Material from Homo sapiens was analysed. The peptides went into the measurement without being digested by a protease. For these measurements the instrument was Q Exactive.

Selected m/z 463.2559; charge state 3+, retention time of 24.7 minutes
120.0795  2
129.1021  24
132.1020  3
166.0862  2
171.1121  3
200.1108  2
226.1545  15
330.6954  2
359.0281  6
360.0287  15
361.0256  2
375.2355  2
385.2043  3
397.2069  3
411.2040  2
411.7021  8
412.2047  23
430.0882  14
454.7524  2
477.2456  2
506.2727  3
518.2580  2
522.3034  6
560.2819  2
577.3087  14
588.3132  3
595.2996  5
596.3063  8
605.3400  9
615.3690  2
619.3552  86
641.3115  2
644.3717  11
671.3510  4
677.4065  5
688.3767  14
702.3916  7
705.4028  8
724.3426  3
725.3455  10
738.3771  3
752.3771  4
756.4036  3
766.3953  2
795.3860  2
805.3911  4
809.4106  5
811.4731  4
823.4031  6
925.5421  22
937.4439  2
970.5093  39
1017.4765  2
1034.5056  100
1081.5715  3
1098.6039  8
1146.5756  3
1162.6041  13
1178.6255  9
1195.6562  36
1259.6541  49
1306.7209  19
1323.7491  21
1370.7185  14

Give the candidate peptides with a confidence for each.
KPKPGNM(+15.99)PFRSL (confident, 99%)

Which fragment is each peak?
y1	132.1020
y3	375.2355
y4	522.3034
y5	619.3552
y6	766.3953
y9	1034.5056
y10	1162.6041
y11	1259.6541
b2	226.1545
b7++	385.2043
y6-CH4SO	702.3916
y9-CH4SO	970.5093
y9-NH3	1017.4765
y10-CH4SO	1098.6039
y11-CH4SO	1195.6562
b6-NH3	605.3400
b7-CH4SO	705.4028
b7-NH3	752.3771
imm. F	120.0795

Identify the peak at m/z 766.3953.
The peak at m/z 766.3953 comes from y6, that is, the last 6 residues (MPFRSL), charge 1+.

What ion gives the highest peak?
m/z 1034.5056 represents y9, namely the last 9 residues (PGNMPFRSL), charge 1+.

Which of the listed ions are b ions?
b2 and b7.